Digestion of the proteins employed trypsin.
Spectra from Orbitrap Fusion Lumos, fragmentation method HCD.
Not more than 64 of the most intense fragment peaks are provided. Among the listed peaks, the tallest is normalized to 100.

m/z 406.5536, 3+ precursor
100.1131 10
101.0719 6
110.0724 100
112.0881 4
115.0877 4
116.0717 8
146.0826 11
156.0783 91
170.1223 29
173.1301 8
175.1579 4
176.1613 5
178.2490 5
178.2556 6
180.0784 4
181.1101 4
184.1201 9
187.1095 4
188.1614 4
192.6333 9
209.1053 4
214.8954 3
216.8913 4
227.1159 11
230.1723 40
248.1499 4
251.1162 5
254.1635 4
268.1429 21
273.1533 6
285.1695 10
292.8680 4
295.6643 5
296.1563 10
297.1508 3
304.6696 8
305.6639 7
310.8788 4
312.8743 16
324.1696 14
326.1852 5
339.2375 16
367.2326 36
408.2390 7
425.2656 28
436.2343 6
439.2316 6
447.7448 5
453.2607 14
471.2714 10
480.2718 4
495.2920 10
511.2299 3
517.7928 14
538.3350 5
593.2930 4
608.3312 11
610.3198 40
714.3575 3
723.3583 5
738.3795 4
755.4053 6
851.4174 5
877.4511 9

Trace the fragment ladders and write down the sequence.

Precursor at m/z 406.5536 and 3+, hence neutral mass 1216.639 Da.

The y series goes from the C-terminus, and its starting value is water plus a proton (19.018):
y1 156.0783: +137.0605 = H
y2 227.1159: +71.0376 = A
y3 324.1696: +97.0537 = P
y4 480.2718: +156.1022 = R
y5 608.3312: +128.0594 = Q
y6 723.3583: +115.0271 = D
y7 851.4174: +128.0591 = Q
Mass difference, last y ion to MH+: 366.23 = H with the terminal +229.16

b series (read from the N-terminus; start 1.007, a proton):
b1 367.2326: +366.2253 = H with the terminal +229.16
b2 495.2920: +128.0594 = Q
b3 610.3198: +115.0278 = D
b4 738.3795: +128.0597 = Q

Peptide match (tmt)-HQDQRPAH; calc. mass 1216.626 Da.

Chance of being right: 0.99
Peaks accounted for: [(156.0783, "y(1)"), (227.1159, "y(2)"), (324.1696, "y(3)"), (480.2718, "y(4)"), (608.3312, "y(5)"), (304.6696, "y(5)²⁺"), (723.3583, "y(6)"), (851.4174, "y(7)"), (367.2326, "b(1)"), (184.1201, "b(1)²⁺"), (495.2920, "b(2)"), (248.1499, "b(2)²⁺"), (610.3198, "b(3)"), (305.6639, "b(3)²⁺"), (738.3795, "b(4)"), (447.7448, "b(5)²⁺"), (209.1053, "y(2)-H2O"), (296.1563, "y(5)-NH3²⁺"), (593.2930, "b(3)-NH3"), (297.1508, "b(3)-NH3²⁺"), (877.4511, "b(5)-NH3"), (439.2316, "b(5)-NH3²⁺"), (339.2375, "a(1)"), (254.1635, "int RP"), (285.1695, "int QR"), (453.2607, "int QRPA"), (101.0719, "imm. Q"), (110.0724, "imm. H"), (112.0881, "imm. R-NH3"), (230.1723, "intact tag")]